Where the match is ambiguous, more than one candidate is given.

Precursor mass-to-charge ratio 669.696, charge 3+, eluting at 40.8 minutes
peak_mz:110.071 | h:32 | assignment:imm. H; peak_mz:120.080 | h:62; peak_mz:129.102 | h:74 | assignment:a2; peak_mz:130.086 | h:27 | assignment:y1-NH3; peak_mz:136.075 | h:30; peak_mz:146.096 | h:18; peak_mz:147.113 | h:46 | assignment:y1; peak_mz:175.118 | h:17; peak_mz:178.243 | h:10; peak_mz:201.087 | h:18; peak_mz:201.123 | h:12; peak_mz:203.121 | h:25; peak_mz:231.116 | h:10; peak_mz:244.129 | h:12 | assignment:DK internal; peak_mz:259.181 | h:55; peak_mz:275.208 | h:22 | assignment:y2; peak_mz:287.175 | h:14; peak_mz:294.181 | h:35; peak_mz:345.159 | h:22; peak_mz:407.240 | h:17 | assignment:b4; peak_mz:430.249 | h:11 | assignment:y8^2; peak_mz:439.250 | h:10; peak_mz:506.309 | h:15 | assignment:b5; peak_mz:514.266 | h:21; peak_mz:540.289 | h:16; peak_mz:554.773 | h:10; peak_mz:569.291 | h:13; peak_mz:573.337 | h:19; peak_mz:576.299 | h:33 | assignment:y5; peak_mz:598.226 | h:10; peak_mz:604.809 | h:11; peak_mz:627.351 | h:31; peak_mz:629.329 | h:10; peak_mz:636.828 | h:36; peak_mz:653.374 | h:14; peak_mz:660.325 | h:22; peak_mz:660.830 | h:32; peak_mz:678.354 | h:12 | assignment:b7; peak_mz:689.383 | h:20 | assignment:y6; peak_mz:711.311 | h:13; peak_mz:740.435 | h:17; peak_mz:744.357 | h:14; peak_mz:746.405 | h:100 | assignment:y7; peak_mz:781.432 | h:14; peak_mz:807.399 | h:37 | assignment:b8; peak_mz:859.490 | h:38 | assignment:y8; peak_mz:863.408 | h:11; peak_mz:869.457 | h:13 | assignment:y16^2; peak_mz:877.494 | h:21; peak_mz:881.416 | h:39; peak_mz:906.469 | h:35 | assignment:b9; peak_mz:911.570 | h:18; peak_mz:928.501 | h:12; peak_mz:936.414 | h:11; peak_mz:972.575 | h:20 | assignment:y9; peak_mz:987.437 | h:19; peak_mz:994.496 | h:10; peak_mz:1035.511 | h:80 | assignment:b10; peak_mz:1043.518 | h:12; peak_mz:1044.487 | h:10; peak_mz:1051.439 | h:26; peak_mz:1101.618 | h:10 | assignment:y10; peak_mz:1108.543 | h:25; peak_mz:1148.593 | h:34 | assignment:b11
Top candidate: GVIHVGDEVELLGLGEDKK
Estimated confidence: confident
Lower-ranked matches: nothing close
Modified residues: none
Chemical formula: C88H147N23O30
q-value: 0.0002
Protein: Elongation factor Tu (tuf, A0A2G9IHV0)
Taxon: Prevotella intermedia
Stretches of unproven order: G1-I3, G6-D7, G15-D17

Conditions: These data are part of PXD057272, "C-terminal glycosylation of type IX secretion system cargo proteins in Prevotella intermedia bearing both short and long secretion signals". The sample comes from Prevotella intermedia ATCC 25611 = DSM 20706. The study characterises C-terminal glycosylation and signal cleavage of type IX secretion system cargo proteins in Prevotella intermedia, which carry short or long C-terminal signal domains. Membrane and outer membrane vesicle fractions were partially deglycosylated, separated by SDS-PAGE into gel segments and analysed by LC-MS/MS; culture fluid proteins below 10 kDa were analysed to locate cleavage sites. Sample conditions: strain: ATCC 25611; medium: brain-heart infusion and tryptic soy broth with hemin, vitamin K and cysteine; time: 24 h growth. Digestion enzyme: trypsin. Acquired on Orbitrap Fusion Lumos.